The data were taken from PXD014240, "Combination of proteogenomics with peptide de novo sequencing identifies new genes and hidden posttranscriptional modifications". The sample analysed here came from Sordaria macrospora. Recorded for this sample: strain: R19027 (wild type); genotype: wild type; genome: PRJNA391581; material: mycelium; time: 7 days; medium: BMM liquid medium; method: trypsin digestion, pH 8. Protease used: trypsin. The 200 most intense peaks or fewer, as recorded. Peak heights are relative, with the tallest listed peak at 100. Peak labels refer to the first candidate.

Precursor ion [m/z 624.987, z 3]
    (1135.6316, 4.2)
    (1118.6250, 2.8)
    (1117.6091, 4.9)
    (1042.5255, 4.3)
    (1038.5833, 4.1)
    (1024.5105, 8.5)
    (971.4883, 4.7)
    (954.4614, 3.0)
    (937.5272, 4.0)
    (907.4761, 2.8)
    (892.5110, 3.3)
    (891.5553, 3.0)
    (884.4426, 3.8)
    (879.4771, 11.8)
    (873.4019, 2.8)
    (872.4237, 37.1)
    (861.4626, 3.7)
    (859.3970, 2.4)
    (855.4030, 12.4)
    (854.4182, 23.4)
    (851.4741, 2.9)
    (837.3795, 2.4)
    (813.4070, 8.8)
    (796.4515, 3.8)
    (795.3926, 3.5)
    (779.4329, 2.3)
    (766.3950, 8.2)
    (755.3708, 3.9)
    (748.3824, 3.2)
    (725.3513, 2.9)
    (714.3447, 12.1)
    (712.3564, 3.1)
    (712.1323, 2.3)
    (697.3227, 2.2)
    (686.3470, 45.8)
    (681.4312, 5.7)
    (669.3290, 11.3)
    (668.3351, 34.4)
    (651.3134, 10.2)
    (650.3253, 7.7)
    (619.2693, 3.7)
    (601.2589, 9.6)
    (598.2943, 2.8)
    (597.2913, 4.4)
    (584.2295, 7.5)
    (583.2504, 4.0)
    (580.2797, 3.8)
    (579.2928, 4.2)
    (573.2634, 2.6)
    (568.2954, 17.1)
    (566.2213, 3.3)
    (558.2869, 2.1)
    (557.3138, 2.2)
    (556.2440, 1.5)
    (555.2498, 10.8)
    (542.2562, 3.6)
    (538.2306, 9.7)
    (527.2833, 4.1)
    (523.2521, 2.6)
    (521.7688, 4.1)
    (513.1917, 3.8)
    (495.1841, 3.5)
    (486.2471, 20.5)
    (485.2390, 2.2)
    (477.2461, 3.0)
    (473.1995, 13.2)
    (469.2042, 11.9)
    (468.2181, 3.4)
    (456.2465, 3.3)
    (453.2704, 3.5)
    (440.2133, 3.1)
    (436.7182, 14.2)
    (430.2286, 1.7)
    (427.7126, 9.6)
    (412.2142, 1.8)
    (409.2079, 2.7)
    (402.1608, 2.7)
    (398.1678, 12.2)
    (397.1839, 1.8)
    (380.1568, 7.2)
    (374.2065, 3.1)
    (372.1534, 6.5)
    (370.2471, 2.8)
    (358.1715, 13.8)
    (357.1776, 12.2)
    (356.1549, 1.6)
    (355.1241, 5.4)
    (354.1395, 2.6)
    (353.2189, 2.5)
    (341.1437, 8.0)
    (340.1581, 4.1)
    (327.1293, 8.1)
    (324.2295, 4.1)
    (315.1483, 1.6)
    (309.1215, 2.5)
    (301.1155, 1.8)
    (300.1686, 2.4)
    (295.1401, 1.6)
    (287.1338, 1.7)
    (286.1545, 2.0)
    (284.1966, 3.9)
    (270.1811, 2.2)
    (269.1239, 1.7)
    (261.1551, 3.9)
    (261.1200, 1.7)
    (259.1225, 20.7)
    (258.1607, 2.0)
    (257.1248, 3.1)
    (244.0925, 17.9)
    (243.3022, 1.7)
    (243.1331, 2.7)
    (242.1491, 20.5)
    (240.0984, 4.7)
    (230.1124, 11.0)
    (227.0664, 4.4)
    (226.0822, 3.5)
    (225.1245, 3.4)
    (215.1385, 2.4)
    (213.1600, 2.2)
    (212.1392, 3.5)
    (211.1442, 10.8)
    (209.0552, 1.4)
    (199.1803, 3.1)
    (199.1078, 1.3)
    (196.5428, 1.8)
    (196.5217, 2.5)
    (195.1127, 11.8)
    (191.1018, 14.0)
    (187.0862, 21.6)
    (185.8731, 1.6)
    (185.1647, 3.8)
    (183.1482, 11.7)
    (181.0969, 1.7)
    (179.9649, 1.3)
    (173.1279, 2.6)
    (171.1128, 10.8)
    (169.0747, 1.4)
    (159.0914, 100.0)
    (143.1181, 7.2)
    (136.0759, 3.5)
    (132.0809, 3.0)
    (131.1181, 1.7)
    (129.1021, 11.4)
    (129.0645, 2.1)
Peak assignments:
  143.12 VA-CO internal
  159.09 immonium W
  171.11 VA internal
  185.16 VL-CO internal
  191.10 y2
  213.16 VL internal
  230.11 y3-H2O
  240.10 b2-NH3
  242.15 LQ internal
  244.09 QD internal
  257.12 b2
  258.16 WV-CO internal
  269.12 QSA-H2O internal
  270.18 VAV internal
  284.20 AVL internal
  286.15 WV internal
  287.13 QSA internal
  300.17 LW internal
  301.12 DQG internal
  327.13 b3-NH3
  357.18 LQD internal
  358.17 y4-H2O
  372.15 QDQ internal
  397.18 b4-H2O
  398.17 b4-NH3
  402.16 DQGT internal
  456.25 VLQD internal
  468.22 b5-H2O
  469.20 b5-NH3
  473.20 y5-H2O
  555.25 b6-H2O
  556.24 b6-NH3
  573.26 b6
  601.26 y6-H2O
  619.27 y6
  668.34 b7-H2O
  669.33 b7-NH3
  686.35 b7
  714.34 y7-H2O
  813.41 y8-H2O
  854.42 b8-H2O
  855.40 b8-NH3
  872.42 b8
  884.44 y9-H2O
  954.46 b9-NH3
  971.49 b9
  1024.51 b10-H2O
  1042.53 b10
Proposed peptide: QQSAASLWVAVLQDQGTA (highly likely)
Mods: none | Matched intensity: 55% | Backbone bonds with an ion: 8 of 17 | From protein: Glycoside hydrolase family 76 protein (SMACR_00173, A0A8S8ZCU4) | Protein positions: 359-376 | Organism: Sordaria macrospora | Neutral mass: 1871.939 Da